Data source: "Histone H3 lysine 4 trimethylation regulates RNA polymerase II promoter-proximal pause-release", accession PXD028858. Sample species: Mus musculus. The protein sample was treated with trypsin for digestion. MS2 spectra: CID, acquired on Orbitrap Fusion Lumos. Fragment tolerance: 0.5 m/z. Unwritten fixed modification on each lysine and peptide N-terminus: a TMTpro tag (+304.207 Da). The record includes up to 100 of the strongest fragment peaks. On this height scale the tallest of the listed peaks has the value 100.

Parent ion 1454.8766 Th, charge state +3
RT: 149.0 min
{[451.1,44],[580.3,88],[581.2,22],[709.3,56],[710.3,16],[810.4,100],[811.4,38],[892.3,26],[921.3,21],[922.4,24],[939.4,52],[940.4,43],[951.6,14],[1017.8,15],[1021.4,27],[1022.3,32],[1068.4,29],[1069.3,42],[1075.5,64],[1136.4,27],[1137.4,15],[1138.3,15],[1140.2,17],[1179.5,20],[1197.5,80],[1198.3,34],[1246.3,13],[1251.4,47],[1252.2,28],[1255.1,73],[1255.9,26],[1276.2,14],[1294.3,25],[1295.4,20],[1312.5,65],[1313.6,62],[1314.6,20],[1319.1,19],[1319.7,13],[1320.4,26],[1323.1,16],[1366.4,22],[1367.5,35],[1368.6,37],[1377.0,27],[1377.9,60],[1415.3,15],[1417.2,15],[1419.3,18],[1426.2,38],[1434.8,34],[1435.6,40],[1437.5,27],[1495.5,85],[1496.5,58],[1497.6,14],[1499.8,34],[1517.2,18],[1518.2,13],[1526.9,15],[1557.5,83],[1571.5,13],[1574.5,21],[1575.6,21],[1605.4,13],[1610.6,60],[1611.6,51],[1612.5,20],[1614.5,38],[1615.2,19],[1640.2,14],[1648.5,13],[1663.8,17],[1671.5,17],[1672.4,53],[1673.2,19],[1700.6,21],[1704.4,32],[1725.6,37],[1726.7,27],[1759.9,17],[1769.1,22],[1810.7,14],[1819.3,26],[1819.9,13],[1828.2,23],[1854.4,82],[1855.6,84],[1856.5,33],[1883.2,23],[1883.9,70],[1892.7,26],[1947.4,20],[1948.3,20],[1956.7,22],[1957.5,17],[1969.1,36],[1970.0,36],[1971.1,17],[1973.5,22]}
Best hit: LDEDDEDDDEDDEDDEDDDDDDFDEEETEEK
Confidence: 99%
PTMs: only the fixed ones | Mass error: +0.9 ppm | Intensity explained: 49% | Protein: Nucleophosmin (Npm1, Q61937) | Location: 158-188 | Taxon: Mus musculus | Order taken from the database: D2-D5, D17-F23
Annotation: {"810.4": "y4", "580.3": "y2", "1495.5": "b10", "1197.5": "y7", "1255.1": "y18++", "1312.5": "y8", "1075.5": "y15++", "1313.6": "y8 isotope", "1610.6": "b11", "1496.5": "b10 isotope", "709.3": "y3", "939.4": "y5", "1611.6": "b11 isotope", "1251.4": "b8", "451.1": "y1", "811.4": "y4 isotope", "1614.5": "y24++", "1725.6": "b12", "1434.8": "y21++", "1198.3": "y7 isotope", "1068.4": "y6", "1377.0": "y20++", "1726.7": "b12 isotope", "1136.4": "b7", "1021.4": "b6", "892.3": "b5", "922.4": "y5-NH3", "1883.2": "b29-H2O++", "581.2": "y2 isotope", "1973.5": "y30++", "1956.7": "b30++", "1366.4": "b9", "1574.5": "y10 or b24-H2O++", "1179.5": "y7-H2O", "1671.5": "y25++", "1140.2": "y16++", "710.3": "y3 isotope", "1137.4": "b7 isotope", "1319.7": "y19++", "1648.5": "b25++"}